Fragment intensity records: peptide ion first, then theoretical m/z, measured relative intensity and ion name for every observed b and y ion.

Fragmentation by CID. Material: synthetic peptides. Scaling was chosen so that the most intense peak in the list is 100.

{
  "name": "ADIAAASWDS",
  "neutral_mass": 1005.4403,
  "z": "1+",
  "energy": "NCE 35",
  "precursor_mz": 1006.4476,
  "Mz": [371.193,442.230,494.188,513.267,565.225,600.299,636.262,707.299,786.378,820.384,901.405,935.411],
  "height": [2,10,2,31,9,31,14,10,69,5,100,1],
  "label": ["b4","b5","y4","b6","y5","b7","y6","y7","b8","y8","b9","y9"]
}

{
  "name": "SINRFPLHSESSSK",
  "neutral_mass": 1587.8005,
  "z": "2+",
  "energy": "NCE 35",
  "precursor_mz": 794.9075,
  "Mz": [234.145,321.177,408.209,471.267,483.269,526.785,537.251,591.307,618.336,624.284,634.823,637.828,678.339,694.849,715.389,721.855,751.392,761.342,828.473,874.427,965.532,971.479,1052.564,1118.548,1181.606,1268.638,1274.649,1355.670,1388.692,1442.702],
  "height": [2,8,32,38,12,15,18,35,48,70,35,8,18,35,8,22,8,52,83,5,100,60,22,25,50,8,2,5,2,8],
  "label": ["y2","y3","y4","b4","b8^2","b9^2","y5","b10^2","b5","y6","b11^2","y11^2","b12^2","y12^2","b6","b13^2","y13^2","y7","b7","y8","b8","y9","b9","y10","b10","b11","y11","b12","y12","b13"]
}

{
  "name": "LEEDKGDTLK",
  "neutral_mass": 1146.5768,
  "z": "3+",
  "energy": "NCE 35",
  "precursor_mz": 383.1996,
  "Mz": [147.113,243.134,331.198,361.245,372.177,388.711,394.177,444.701,453.232,487.203,501.243,517.754,533.293,888.395],
  "height": [3,30,7,8,3,5,1,37,93,3,1,100,7,2],
  "label": ["y1","b2","y6^2","y3","b3","y7^2","b7^2","b8^2","y8^2","b4","b9^2","y9^2","y5","b8"]
}

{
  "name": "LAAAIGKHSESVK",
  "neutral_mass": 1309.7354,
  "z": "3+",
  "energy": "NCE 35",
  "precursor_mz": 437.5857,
  "Mz": [185.128,256.166,327.203,343.677,381.735,425.251,492.777,528.296,549.288,563.814,582.822,599.333,686.347],
  "height": [10,3,2,3,1,4,7,8,3,100,2,33,4],
  "label": ["b2","b3","b4","y6^2","b8^2","b9^2","y9^2","y10^2","y5","y11^2","b12^2","y12^2","y6"]
}

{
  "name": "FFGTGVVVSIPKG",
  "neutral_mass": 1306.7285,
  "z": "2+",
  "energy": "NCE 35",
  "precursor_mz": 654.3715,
  "Mz": [204.134,295.144,300.689,301.187,352.166,414.271,453.213,501.303,507.303,510.235,580.837,600.372,609.303,616.856,699.440,708.372,798.508,807.440,855.530,894.472,956.578,1007.556,1013.599,1104.609,1160.667],
  "height": [3,19,4,71,6,24,9,43,4,5,7,32,17,3,50,13,16,21,41,13,14,30,100,1,6],
  "label": ["y2","b2","y6^2","y3","b3","y4","b4","y5","y11^2","b5","y12^2","y6","b6","b12^2","y7","b7","y8","b8","y9","b9","y10","b10","y11","b11","y12"]
}

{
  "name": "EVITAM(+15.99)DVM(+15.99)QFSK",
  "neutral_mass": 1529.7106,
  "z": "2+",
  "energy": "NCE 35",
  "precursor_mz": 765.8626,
  "Mz": [229.118,234.145,342.202,381.213,443.250,509.272,514.287,544.741,595.265,651.807,656.307,661.323,701.341,755.376,776.349,870.403,875.418,1017.438,1022.453,1088.475,1150.512,1189.523,1297.580,1302.607,1384.612],
  "height": [5,9,6,15,6,22,5,9,50,100,26,8,14,9,5,35,11,48,9,39,6,54,19,2,8],
  "label": ["b2","y2","b3","y3","b4","y4","b5","y9^2","y10^2","y11^2","y5","b6","y12^2","y6","b7","y7","b8","y8","b9","y9","b10","y10","b11","y11","b12"]
}

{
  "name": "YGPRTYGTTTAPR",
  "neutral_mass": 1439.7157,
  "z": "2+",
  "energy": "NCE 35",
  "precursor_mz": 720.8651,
  "Mz": [272.172,343.209,433.722,444.257,448.717,474.246,484.246,545.304,549.764,575.294,585.283,610.823,639.333,646.352,703.373,738.357,795.378,866.437,896.426,967.484,997.474,1098.521,1123.585,1169.559,1266.611],
  "height": [8,5,1,5,1,10,1,10,1,6,2,14,10,9,100,3,3,28,5,43,5,10,2,49,8],
  "label": ["y2","y3","y8^2","y4","b8^2","b4","y9^2","y5","b10^2","b5","b11^2","y11^2","y12^2","y6","y7","b6","b7","y8","b8","y9","b9","b10","y10","b11","b12"]
}